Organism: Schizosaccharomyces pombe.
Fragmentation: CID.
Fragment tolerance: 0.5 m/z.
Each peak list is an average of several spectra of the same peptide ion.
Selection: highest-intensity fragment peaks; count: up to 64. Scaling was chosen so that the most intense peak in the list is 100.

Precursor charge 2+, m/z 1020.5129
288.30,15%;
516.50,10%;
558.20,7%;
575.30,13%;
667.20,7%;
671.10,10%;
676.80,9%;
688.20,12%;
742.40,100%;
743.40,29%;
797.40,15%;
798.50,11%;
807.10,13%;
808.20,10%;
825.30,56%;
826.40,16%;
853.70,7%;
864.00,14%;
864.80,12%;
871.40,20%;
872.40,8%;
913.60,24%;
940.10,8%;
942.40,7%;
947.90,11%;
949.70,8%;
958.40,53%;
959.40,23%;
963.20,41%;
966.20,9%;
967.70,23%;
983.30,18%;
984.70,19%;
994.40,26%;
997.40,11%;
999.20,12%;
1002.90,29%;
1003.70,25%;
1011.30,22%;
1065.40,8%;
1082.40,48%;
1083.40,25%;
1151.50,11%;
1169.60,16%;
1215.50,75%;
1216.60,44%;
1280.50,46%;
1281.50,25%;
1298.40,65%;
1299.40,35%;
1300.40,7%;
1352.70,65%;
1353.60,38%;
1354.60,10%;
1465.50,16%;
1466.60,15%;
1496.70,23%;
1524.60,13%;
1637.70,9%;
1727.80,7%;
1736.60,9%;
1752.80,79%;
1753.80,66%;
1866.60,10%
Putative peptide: DVVNFLHWASEPELDIR
Reliability: very high, 99%
Modifications: none | Elemental formula: C93H138N24O28
Explained peaks:
288.30,15% <y2>;
516.50,10% <?>;
558.20,7% <b5-NH3>;
575.30,13% <b5>;
667.20,7% <?>;
671.10,10% <b6-NH3>;
676.80,9% <y11++>;
688.20,12% <b6>;
742.40,100% <y6>;
743.40,29% <y6 M+1>;
797.40,15% <a7>;
798.50,11% <?>;
807.10,13% <y13++ or b7-H2O>;
808.20,10% <?>;
825.30,56% <b7>;
826.40,16% <b7 M+1>;
853.70,7% <?>;
864.00,14% <y14++>;
864.80,12% <?>;
871.40,20% <y7>;
872.40,8% <y7 M+1>;
913.60,24% <y15++>;
940.10,8% <?>;
942.40,7% <?>;
947.90,11% <?>;
949.70,8% <?>;
958.40,53% <y8>;
959.40,23% <y8 M+1>;
963.20,41% <y16++>;
966.20,9% <?>;
967.70,23% <?>;
983.30,18% <?>;
984.70,19% <?>;
994.40,26% <b8-NH3>;
997.40,11% <?>;
999.20,12% <?>;
1002.90,29% <?>;
1003.70,25% <?>;
1011.30,22% <?>;
1065.40,8% <b9-NH3>;
1082.40,48% <b9>;
1083.40,25% <b9 M+1>;
1151.50,11% <b10-H2O>;
1169.60,16% <b10>;
1215.50,75% <y10>;
1216.60,44% <y10 M+1>;
1280.50,46% <b11-H2O>;
1281.50,25% <?>;
1298.40,65% <b11>;
1299.40,35% <b11 M+1>;
1300.40,7% <?>;
1352.70,65% <y11>;
1353.60,38% <y11 M+1>;
1354.60,10% <?>;
1465.50,16% <y12>;
1466.60,15% <y12 M+1>;
1496.70,23% <?>;
1524.60,13% <b13>;
1637.70,9% <b14>;
1727.80,7% <?>;
1736.60,9% <?>;
1752.80,79% <b15>;
1753.80,66% <b15 M+1>;
1866.60,10% <?>